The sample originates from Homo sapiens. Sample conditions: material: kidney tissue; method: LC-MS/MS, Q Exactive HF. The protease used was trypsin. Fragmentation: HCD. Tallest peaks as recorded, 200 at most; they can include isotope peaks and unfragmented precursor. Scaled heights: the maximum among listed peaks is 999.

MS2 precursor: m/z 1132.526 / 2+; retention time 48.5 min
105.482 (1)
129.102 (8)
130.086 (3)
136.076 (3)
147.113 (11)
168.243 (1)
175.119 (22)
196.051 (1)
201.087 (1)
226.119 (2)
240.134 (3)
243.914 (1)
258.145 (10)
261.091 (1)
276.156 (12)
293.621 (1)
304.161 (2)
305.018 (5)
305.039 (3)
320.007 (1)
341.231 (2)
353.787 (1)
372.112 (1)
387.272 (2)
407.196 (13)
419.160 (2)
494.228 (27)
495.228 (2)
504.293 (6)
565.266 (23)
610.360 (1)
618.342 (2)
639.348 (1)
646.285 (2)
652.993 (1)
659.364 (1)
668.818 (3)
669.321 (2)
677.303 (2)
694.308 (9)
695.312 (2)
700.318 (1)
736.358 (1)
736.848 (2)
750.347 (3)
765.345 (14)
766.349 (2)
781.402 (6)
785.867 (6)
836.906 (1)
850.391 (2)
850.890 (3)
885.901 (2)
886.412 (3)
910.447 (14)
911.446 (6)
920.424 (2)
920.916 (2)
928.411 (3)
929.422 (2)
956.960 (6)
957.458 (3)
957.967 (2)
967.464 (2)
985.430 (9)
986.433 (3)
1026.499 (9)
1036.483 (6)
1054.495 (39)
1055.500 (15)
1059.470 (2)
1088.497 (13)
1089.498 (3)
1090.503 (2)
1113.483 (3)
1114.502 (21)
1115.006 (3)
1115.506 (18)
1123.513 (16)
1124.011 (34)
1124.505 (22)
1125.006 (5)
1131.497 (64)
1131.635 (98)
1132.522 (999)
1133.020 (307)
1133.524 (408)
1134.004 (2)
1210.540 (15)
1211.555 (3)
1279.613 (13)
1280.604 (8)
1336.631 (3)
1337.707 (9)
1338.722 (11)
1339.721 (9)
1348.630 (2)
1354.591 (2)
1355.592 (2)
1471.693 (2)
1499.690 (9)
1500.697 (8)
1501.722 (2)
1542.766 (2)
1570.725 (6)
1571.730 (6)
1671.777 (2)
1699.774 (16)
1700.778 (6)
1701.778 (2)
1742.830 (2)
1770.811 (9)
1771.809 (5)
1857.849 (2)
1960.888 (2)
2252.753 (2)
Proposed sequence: RLAYGGYEGSPQGYAEASMEK
Estimated probability: 0.90
Elemental formula: C98H146N26O34S
Calculated monoisotopic mass: 2263.0215 Da
Source protein: Tensin-2 (TNS2, Q63HR2)
Species: Homo sapiens
Annotated peaks: 147.11 (y1), 276.16 (y2), 407.20 (y3), 494.23 (y4), 565.27 (y5), 694.31 (y6), 765.35 (y7), 928.41 (y8), 985.43 (y9), 1113.48 (y10), 1210.54 (y11), 1354.59 (y13), 341.23 (b3), 504.29 (b4), 618.34 (b6), 781.40 (b7), 910.45 (b8), 967.46 (b9), 1054.50 (b10), 1279.61 (b12), 1336.63 (b13), 668.82 (b13^2), 1499.69 (b14), 750.35 (b14^2), 1570.73 (b15), 785.87 (b15^2), 1699.77 (b16), 850.39 (b16^2), 1770.81 (b17), 885.90 (b17^2), 1857.85 (b18), 1059.47 (b20^2), 129.10 (y1-18), 130.09 (y1-17), 258.15 (y2-18), 1036.48 (b10-18), 920.42 (b18-18^2), 1026.50 (a10), 1471.69 (a14), 1671.78 (a16), 1123.51 (precursor-18^2), 1124.01 (precursor-17^2), 1132.52 (precursor^2), 201.09 (internal AE), 226.12 (internal PQ), 261.09 (internal ME), 419.16 (internal EASM), 646.29 (internal PQGYAE), 136.08 (imm. Y), 495.23 (y4+i), 669.32 (b13^2+i), 695.31 (y6+i), 766.35 (y7+i), 850.89 (b16^2+i), 911.45 (b8+i), 929.42 (y8+i), 986.43 (y9+i), 1055.50 (b10+i), 1124.51 (precursor-17^2+i), 1125.01 (precursor-17^2+2i), 1133.02 (precursor^2+i), 1133.52 (precursor^2+2i), 1355.59 (y13+i), 1500.70 (b14+i), 1571.73 (b15+i), 1700.78 (b16+i), 1701.78 (b16+2i), 1771.81 (b17+i)